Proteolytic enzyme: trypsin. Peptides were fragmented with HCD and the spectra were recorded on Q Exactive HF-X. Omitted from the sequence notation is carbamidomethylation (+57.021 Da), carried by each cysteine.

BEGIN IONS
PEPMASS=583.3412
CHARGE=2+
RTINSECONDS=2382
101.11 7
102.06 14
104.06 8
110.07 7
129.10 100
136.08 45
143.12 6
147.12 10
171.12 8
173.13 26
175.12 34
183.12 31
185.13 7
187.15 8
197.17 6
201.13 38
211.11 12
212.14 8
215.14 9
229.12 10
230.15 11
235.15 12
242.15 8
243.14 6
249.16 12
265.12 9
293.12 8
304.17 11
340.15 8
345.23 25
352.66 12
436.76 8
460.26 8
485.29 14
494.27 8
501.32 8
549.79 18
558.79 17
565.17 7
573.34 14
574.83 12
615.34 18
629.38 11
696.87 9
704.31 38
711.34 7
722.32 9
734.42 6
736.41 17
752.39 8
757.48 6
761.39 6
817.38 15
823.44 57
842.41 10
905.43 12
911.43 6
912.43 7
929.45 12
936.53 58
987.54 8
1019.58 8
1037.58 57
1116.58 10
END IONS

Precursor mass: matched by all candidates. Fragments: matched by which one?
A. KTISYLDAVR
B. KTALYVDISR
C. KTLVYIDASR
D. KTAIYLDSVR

A, i.e. KTISYLDAVR. For the b and y ions, the match counts are 9 for A, 5 for B, 5 for C and 5 for D.

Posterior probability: 99%
Peak assignments: 101.11: a1, 136.08: Y immonium, 175.12: y1, 212.14: b2-18, 230.15: b2, 345.23: y3, 460.26: y4, 573.34: y5, 574.83: precursor-17^2, 736.41: y6, 823.44: y7, 936.53: y8, 1037.58: y9
Another precursor seems to contribute: EVEYIEDDKQNVIR [z=3] - 229.12: b2, 501.32: y4, 629.38: y5, 757.48: y6, 987.54: y8, 1116.58: y9